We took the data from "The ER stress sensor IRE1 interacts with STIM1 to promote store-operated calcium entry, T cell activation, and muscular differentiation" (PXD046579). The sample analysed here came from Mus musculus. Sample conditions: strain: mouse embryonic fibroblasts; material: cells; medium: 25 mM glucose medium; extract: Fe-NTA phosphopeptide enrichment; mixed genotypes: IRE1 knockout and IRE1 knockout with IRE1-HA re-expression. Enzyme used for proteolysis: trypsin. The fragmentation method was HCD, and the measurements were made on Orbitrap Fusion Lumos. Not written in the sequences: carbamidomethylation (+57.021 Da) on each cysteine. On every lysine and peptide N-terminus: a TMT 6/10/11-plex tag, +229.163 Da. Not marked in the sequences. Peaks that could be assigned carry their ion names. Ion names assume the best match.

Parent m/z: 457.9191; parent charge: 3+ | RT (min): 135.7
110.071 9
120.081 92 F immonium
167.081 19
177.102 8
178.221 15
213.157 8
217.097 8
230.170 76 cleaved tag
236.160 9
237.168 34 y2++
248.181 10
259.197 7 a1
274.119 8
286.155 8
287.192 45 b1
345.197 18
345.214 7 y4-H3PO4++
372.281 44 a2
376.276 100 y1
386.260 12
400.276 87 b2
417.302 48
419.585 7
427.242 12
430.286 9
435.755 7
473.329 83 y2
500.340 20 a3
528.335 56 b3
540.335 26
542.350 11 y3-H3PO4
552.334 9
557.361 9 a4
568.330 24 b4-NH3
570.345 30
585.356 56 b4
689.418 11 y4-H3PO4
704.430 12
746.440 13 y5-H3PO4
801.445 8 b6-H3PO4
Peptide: GLQGFS(ph)PK
How sure: 0.99
Mods: phosphorylation on S6; Theoretical neutral mass: 1370.7365 Da; Explained intensity: 73%; Bonds covered: 6 of 7; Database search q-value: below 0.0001; Protein match: Kinesin-like protein KIF15 (Kif15, Q6P9L6); Protein positions: 563-570; Species: Mus musculus; Residues whose order the peaks leave open: F5-S6